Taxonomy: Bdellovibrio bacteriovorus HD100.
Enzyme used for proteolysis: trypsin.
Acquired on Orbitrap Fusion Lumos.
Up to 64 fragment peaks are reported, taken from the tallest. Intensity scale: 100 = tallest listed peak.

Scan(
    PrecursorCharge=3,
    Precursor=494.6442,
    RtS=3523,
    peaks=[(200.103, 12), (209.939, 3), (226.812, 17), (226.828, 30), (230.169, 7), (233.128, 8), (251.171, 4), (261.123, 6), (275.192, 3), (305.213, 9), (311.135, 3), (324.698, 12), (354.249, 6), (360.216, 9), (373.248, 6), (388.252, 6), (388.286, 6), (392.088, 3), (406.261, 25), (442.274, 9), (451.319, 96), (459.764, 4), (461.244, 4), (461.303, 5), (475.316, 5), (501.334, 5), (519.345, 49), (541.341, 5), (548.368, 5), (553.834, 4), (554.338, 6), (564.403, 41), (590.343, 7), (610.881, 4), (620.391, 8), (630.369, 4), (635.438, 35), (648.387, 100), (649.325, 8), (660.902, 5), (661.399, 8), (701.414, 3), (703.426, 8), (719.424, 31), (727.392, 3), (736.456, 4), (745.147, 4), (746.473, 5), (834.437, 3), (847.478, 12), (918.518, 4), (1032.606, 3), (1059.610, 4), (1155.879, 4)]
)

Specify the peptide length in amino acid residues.
8 residues long.

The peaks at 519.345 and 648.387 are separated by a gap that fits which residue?
The peaks are 129.042 apart, matching glutamate (E) with residue mass 129.043.

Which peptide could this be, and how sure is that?
1. (tmtpro)-TLEAQALK(tmtpro), 0.99

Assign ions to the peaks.
648.387  b3
451.319  y1
519.345  b2
564.403  y2
635.438  y3
719.424  b4
406.261  b1
847.478  b5
200.103  internal AQ
305.213  intact tag
620.391  a3
501.334  b2-H2O
746.473  y4-NH3
918.518  b6
701.414  b4-H2O

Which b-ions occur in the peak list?
b1, b2, b3, b4, b5 and b6.